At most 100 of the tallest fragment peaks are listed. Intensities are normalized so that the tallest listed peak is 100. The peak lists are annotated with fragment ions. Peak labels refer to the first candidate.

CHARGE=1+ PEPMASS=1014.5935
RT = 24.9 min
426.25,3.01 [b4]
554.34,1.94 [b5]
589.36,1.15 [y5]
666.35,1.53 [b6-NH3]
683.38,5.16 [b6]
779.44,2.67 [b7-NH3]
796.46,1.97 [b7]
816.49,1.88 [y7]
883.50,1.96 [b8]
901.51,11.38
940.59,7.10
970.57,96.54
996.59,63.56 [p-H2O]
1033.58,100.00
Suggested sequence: TPARKEISL 0.99
Elemental formula: C44H79N13O14; Theoretical neutral mass: 1013.5869 Da; Mass error: -0.7 ppm; Cleavages seen: 6 of 8; Protein's organism: Homo sapiens; Observed mass: 1013.586 Da; Order not fixed by the main ion series: T1-P2, A3-R4

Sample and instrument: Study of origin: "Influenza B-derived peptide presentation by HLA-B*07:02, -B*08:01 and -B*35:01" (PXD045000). The sample derives from Homo sapiens. Recorded for this sample: strain: C1R.B*07:02; material: B-lymphoblastoid cells; genotype: transfected with HLA-B*07:02; treatment: uninfected; extract: HLA class I peptides immunopurified with W6/32 antibody; fraction: pool 3. There was no protease digestion in this experiment. Acquisition instrument: Q Exactive.